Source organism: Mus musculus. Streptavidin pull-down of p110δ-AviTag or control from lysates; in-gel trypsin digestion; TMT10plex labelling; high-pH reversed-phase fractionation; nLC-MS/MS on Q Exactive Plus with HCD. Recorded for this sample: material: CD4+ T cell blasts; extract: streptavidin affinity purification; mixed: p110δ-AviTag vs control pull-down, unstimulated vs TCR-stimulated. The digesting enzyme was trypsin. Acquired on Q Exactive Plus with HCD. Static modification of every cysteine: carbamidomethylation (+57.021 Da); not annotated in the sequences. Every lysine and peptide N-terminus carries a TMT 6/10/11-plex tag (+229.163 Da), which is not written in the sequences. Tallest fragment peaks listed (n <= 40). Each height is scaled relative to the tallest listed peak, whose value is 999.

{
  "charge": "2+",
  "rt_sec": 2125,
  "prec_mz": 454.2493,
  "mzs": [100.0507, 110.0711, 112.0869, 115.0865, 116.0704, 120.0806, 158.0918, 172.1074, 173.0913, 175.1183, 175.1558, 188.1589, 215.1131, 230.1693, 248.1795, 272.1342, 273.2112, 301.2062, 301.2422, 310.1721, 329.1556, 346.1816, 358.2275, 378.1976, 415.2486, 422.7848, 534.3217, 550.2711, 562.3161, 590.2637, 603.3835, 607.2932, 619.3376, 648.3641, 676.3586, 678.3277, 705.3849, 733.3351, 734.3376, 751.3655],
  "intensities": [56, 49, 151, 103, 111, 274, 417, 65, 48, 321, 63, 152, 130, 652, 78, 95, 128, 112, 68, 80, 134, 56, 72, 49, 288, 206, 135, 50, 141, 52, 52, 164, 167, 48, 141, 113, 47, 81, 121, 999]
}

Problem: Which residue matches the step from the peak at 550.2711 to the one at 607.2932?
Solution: The step is 57.0221; glycine (G) has residue mass 57.0215 and matches it.

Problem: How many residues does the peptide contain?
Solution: Its length is 8 residues.

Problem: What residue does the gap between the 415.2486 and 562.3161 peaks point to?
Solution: The step is 147.0675; phenylalanine (F) has residue mass 147.0684 and matches it.

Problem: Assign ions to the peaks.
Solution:
ion	m/z
y1+ +R	175.1183
y4+ +GGG	346.1816
y6+ +GF	550.2711
y7+ +G	607.2932
b1+ +A	301.2062
b2+ +G	358.2275
b3+ +G	415.2486
b4+ +F	562.3161
b5+ +G	619.3376
b6+ +G	676.3586
y1-NH3+	158.0918
y2-NH3+	215.1131
y3-NH3+	272.1342
y4-NH3+	329.1556
y7-NH3+	590.2637
a1+	273.2112
a4+	534.3217
a6+	648.3641
immonium R-NH3	112.0869
immonium F	120.0806
cleaved tag	230.1693

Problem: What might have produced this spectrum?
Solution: AGGFGGGR, 0.99

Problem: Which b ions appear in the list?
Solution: b1, b2, b3, b4, b5 and b6.